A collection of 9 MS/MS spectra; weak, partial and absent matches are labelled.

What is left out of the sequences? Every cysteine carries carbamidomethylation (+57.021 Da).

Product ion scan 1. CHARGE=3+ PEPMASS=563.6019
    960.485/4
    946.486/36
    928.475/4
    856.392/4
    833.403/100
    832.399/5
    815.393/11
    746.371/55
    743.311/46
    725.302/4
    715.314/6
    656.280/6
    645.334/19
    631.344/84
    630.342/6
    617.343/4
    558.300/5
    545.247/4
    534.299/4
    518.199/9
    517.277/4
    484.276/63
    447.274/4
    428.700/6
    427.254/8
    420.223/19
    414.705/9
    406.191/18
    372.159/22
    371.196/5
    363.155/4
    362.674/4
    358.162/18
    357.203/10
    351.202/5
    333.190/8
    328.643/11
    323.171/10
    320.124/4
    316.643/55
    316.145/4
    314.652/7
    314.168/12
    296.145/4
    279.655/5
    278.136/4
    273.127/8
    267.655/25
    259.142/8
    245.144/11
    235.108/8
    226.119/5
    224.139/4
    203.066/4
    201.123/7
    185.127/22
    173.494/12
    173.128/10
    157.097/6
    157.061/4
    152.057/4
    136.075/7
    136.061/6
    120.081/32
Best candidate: SPR[Label:13C(6)15N(4)]S[Phospho]PQLSDFGLER[Label:13C(6)15N(4)]
Probability: 0.85
Competing matches: S[Phospho]PR[Label:13C(6)15N(4)]SPQLSDFGLER[Label:13C(6)15N(4)] (confidence 0.15)
The fragments leave the site open.
Formula: C56[13C]12H110N13[15N]8O26P
Calculated monoisotopic mass: 1687.7834 Da
Bonds covered: 10 of 13
Fragment matches for the leading candidate: 120.08 [Imm-F], 157.10 [a2], 173.13 [int. LS-CO], 185.13 [y1], 201.12 [int. LS], 203.07 [int. SD], 226.12 [int. PQ], 259.14 [b5-H3PO4 2+], 314.17 [y2], 316.15 [int. LSD], 320.12 [int. DFG], 323.17 [b6-H3PO4 2+], 333.19 [b3-H2O], 351.20 [b3], 363.16 [b6-H2O 2+], 372.16 [b6 2+], 420.22 [b4-H3PO4], 427.25 [y3], 428.70 [b7 2+], 484.28 [y4], 517.28 [b5-H3PO4], 518.20 [b4], 631.34 [y5], 645.33 [b6-H3PO4], 656.28 [int. PR[Label:13C(6)15N(4)]S[Phospho]PQ], 715.31 [a6], 725.30 [b6-H2O], 743.31 [b6], 746.37 [y6], 815.39 [y7-H2O], 833.40 [y7], 856.39 [b7], 928.48 [y8-H2O], 946.49 [y8], 960.49 [b9-H3PO4]

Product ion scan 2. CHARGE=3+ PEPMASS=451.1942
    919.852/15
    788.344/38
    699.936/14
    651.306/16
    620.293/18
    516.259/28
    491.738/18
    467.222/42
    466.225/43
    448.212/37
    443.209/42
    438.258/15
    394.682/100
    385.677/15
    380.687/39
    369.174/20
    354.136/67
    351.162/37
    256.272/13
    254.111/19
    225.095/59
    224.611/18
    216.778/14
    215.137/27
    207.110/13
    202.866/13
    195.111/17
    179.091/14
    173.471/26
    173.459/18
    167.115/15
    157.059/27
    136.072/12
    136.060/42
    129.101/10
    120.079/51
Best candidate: SHELPSHPPPS[Phospho]S
Probability: 0.75
Competing matches: SHELPSHPPPSS[Phospho] (confidence 0.25)
The fragments leave the site open.
Fragment matches for the leading candidate: 167.12 [int. PP-CO], 195.11 [int. PP], 225.10 [b2], 354.14 [b3], 369.17 [y4-H3PO4], 385.68 [b7-H2O 2+], 394.68 [b7 2+], 443.21 [b8 2+], 466.23 [y5-H3PO4], 467.22 [b4], 491.74 [b9 2+], 651.31 [b6], 788.34 [b7]

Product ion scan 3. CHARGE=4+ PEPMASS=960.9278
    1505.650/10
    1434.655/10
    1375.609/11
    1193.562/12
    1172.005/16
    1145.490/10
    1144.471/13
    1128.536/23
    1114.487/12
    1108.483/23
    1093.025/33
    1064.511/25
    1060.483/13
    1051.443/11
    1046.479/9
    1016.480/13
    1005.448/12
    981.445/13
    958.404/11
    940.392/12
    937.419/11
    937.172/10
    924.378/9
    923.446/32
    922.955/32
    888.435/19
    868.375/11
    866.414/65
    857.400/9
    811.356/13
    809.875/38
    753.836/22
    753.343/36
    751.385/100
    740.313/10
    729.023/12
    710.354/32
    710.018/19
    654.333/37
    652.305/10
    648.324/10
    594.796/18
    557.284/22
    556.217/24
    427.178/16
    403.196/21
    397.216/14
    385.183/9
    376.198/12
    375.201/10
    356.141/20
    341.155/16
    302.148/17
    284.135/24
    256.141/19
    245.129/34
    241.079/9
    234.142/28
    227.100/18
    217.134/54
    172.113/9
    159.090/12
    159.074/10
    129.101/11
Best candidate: MLGTPEEAESS[Phospho]EDEAGPWILLSDDKGDHPPPPESK
Probability: 0.60
Competing matches: MLGTPEEAES[Phospho]SEDEAGPWILLSDDKGDHPPPPESK (confidence 0.35); MLGT[Phospho]PEEAESSEDEAGPWILLSDDKGDHPPPPESK (confidence 0.05)
The fragments leave the site open.
Fragment matches for the leading candidate: 129.10 [y1-H2O], 159.07 [int. GT], 159.09 [Imm-W], 217.13 [a2], 227.10 [int. PE], 234.14 [y2], 245.13 [b2], 284.14 [b3-H2O], 302.15 [b3], 341.16 [int. GPW], 356.14 [int. PEE], 375.20 [a4], 376.20 [y7 2+], 385.18 [b4-H2O], 397.22 [int. PWI], 403.20 [b4], 427.18 [int. PEEA], 556.22 [int. PEEAE], 557.28 [y5], 594.80 [y11 2+], 652.31 [y12 2+], 654.33 [y6], 710.02 [y19 3+], 710.35 [y19 3+ M+1], 729.02 [y20 3+], 740.31 [b7-H2O], 751.39 [y7], 753.34 [y14 2+], 753.84 [y14 2+ M+1], 809.88 [y15 2+], 811.36 [b8-H2O], 857.40 [y16-H2O 2+], 866.41 [y16 2+], 888.44 [y8], 922.96 [y17 2+], 923.45 [y17 2+ M+1], 940.39 [b9-H2O], 958.40 [b9], 1060.48 [y10], 1064.51 [y19 2+], 1093.03 [y20 2+], 1114.49 [y30 3+], 1128.54 [y21 2+], 1505.65 [y14]

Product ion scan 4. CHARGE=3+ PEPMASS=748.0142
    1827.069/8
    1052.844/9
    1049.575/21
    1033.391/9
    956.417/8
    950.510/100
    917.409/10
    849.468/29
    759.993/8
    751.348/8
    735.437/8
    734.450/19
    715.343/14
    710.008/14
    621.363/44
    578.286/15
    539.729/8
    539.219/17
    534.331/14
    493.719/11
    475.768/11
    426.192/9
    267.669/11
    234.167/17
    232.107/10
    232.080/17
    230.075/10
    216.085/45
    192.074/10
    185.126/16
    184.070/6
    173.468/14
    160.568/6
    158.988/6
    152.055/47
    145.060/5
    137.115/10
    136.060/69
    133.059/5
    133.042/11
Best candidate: K[Label:13C(6)15N(2)]PTDGAS[Phospho]SSNCVTDISHLVR[Label:13C(6)15N(4)]
Probability: 0.35
Competing matches: K[Label:13C(6)15N(2)]PTDGASS[Phospho]SNCVTDISHLVR[Label:13C(6)15N(4)] (confidence 0.30); K[Label:13C(6)15N(2)]PTDGASSS[Phospho]NCVTDISHLVR[Label:13C(6)15N(4)] (confidence 0.25)
The fragments leave the site open.
Fragment matches for the leading candidate: 133.04 [Imm-C(cam)], 185.13 [y1], 234.17 [b2], 267.67 [y4 2+], 475.77 [y8 2+], 534.33 [y4], 578.29 [b6], 621.36 [y5], 715.34 [parent-H3PO4 3+], 734.45 [y6], 849.47 [y7], 950.51 [y8], 1033.39 [b10], 1049.58 [y9]

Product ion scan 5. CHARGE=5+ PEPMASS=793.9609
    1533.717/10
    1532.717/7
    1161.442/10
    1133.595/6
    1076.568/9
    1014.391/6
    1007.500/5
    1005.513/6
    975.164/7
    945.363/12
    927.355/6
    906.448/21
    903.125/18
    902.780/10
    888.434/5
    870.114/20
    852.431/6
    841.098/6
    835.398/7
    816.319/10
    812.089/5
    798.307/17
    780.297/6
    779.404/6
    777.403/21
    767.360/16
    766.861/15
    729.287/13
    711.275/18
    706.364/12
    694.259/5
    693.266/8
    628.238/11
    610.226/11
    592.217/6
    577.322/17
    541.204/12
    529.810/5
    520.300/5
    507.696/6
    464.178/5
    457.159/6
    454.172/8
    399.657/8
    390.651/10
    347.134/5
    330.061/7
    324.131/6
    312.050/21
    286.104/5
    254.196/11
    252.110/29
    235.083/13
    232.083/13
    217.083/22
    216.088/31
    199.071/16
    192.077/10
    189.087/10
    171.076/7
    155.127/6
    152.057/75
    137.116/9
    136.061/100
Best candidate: NHSDSSTSESEVSSVS[Phospho]PLK[Label:13C(6)15N(2)]NK[Label:13C(6)15N(2)]HPDEDAVEAEGHEVK[Label:13C(6)15N(2)]
Probability: 0.60
Competing matches: NHSDSSTSESEVSS[Phospho]VSPLK[Label:13C(6)15N(2)]NK[Label:13C(6)15N(2)]HPDEDAVEAEGHEVK[Label:13C(6)15N(2)] (confidence 0.15); NHSDSSTSESEVS[Phospho]SVSPLK[Label:13C(6)15N(2)]NK[Label:13C(6)15N(2)]HPDEDAVEAEGHEVK[Label:13C(6)15N(2)] (confidence 0.15); NHSDSSTSES[Phospho]EVSSVSPLK[Label:13C(6)15N(2)]NK[Label:13C(6)15N(2)]HPDEDAVEAEGHEVK[Label:13C(6)15N(2)] (confidence 0.05)
The fragments leave the site open.
Fragment matches for the leading candidate: 137.12 [y1-H2O], 155.13 [y1], 171.08 [int. ST-H2O], 189.09 [int. ST], 199.07 [int. SE-H2O], 217.08 [int. SE], 235.08 [b2-NH3], 252.11 [b2], 254.20 [y2], 324.13 [int. EGH], 399.66 [b8-H2O 2+], 454.17 [b4], 457.16 [int. PDED], 464.18 [b9-H2O 2+], 507.70 [b10-H2O 2+], 520.30 [y4], 541.20 [b5], 577.32 [y5], 610.23 [b6-H2O], 628.24 [b6], 706.36 [y6], 711.28 [b7-H2O], 729.29 [b7], 766.86 [y14 2+], 767.36 [y14 2+ M+1], 777.40 [y7], 798.31 [b8-H2O], 816.32 [b8], 835.40 [y15 2+], 888.43 [y8-H2O], 902.78 [y24 3+], 903.13 [y24 3+ M+1], 906.45 [y8], 927.36 [b9-H2O], 945.36 [b9], 1005.51 [y9], 1014.39 [b10-H2O], 1076.57 [y10], 1133.60 [y20 2+], 1161.44 [b11], 1532.72 [y14], 1533.72 [y14 M+1]

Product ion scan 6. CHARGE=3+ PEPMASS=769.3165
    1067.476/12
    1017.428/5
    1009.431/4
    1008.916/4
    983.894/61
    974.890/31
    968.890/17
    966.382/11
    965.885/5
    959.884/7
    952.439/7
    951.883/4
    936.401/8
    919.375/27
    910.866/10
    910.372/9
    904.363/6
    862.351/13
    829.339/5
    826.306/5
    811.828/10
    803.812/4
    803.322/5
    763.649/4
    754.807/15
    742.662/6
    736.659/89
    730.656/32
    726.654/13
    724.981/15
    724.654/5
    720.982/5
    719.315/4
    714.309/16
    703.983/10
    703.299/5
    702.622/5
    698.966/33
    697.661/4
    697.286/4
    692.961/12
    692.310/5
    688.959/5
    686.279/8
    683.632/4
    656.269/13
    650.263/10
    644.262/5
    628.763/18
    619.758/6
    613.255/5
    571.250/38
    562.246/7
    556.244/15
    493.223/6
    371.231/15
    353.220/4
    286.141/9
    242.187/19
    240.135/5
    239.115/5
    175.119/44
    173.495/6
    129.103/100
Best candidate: LKENTNHDDSS[Phospho]RDSYSSDR
Probability: 0.55
Competing matches: LKENTNHDDS[Phospho]SRDSYSSDR (confidence 0.45)
The fragments leave the site open.
Fragment matches for the leading candidate: 175.12 [y1], 242.19 [b2], 353.22 [b3-H2O], 371.23 [b3], 493.22 [y8 2+], 571.25 [y10-H3PO4 2+], 628.76 [y11-H3PO4 2+], 686.28 [y12-H3PO4 2+], 697.29 [y6-NH3], 714.31 [y6], 736.66 [parent-H3PO4 3+], 754.81 [y13-H3PO4 2+], 763.65 [parent-NH3 3+], 811.83 [y14-H3PO4 2+], 829.34 [y7], 862.35 [y15-H3PO4 2+], 919.38 [y16-H3PO4 2+], 952.44 [b8], 983.89 [y17-H3PO4 2+], 1008.92 [b17 2+], 1009.43 [b17 2+ M+1], 1017.43 [b18-H3PO4 2+], 1067.48 [b9]

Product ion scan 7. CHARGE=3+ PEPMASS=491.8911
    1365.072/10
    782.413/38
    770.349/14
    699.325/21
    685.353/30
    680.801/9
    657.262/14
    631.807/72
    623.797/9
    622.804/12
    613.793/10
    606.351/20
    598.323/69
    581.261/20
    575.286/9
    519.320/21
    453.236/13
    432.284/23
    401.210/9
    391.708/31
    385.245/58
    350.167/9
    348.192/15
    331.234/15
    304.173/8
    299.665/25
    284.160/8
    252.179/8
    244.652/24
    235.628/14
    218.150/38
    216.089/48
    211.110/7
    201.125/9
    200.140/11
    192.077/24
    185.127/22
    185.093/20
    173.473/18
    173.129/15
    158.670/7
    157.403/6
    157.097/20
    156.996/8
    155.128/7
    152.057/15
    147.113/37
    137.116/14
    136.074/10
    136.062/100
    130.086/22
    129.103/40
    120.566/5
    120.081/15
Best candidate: LNRSDS[Phospho]DSSTLAK
Probability: 0.65
Competing matches: LNRS[Phospho]DSDSSTLAK (confidence 0.30)
The fragments leave the site open.
Fragment matches for the leading candidate: 129.10 [y1-H2O], 130.09 [y1-NH3], 147.11 [y1], 200.14 [a2], 201.13 [y2-NH3], 211.11 [b2-NH3], 218.15 [y2], 331.23 [y3], 432.28 [y4], 519.32 [y5], 606.35 [y6], 631.81 [y12-H3PO4 2+], 680.80 [y12 2+], 770.35 [b7-H3PO4]

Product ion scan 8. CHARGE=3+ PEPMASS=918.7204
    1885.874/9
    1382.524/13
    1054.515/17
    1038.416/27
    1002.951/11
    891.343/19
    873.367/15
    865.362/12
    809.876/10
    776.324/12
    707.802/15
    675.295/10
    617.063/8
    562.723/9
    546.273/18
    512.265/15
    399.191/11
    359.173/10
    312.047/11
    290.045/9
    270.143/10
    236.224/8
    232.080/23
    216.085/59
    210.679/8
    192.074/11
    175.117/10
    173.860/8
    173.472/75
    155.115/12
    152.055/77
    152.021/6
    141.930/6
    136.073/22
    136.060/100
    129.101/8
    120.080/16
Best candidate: no confident match

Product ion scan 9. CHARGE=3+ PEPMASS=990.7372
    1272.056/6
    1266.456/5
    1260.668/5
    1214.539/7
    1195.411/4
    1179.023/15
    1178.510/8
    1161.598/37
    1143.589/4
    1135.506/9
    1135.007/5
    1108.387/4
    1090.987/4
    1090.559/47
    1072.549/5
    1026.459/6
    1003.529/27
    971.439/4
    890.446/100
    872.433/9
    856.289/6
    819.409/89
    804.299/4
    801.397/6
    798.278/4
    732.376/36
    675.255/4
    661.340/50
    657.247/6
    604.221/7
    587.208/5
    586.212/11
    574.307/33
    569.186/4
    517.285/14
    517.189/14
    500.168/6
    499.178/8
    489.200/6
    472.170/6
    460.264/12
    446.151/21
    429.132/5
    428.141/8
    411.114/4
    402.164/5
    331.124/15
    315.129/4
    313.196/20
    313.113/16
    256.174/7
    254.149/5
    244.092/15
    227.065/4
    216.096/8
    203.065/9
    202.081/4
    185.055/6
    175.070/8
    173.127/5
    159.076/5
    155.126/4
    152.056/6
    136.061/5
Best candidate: DSQDASAEQS[Phospho]DHDDEVASLASASGGFGTK[Label:13C(6)15N(2)]
Probability: 0.99
Formula: C109[13C]6H177N32[15N]2O56P
Calculated monoisotopic mass: 2969.1927 Da
Bonds covered: 21 of 28
Fragment matches: 155.13 [y1], 159.08 [int. AS], 175.07 [a2], 185.06 [b2-H2O], 202.08 [int. SGG], 203.07 [b2], 216.10 [int. SQ], 244.09 [int. QD], 256.17 [y2], 313.11 [b3-H2O], 313.20 [y3], 315.13 [int. QDA], 331.12 [b3], 402.16 [int. SQDA], 428.14 [b4-H2O], 446.15 [b4], 460.26 [y4], 489.20 [a5], 499.18 [b5-H2O], 517.19 [b5], 517.29 [y5], 574.31 [y6], 586.21 [b6-H2O], 587.21 [b6-H2O M+1], 604.22 [b6], 657.25 [b7-H2O], 661.34 [y7], 675.26 [b7], 732.38 [y8], 801.40 [y9-H2O], 804.30 [b8], 819.41 [y9], 872.43 [y10-H2O], 890.45 [y10], 1003.53 [y11], 1072.55 [y12-H2O], 1090.56 [y12], 1135.01 [y23-H3PO4 2+], 1135.51 [y23-H3PO4 2+ M+1], 1143.59 [y13-H2O], 1161.60 [y13], 1260.67 [y14]

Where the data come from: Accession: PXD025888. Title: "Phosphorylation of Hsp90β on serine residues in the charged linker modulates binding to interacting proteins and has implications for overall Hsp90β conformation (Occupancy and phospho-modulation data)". The sample under study is from Homo sapiens. Measurements were performed with Orbitrap Fusion as the instrument.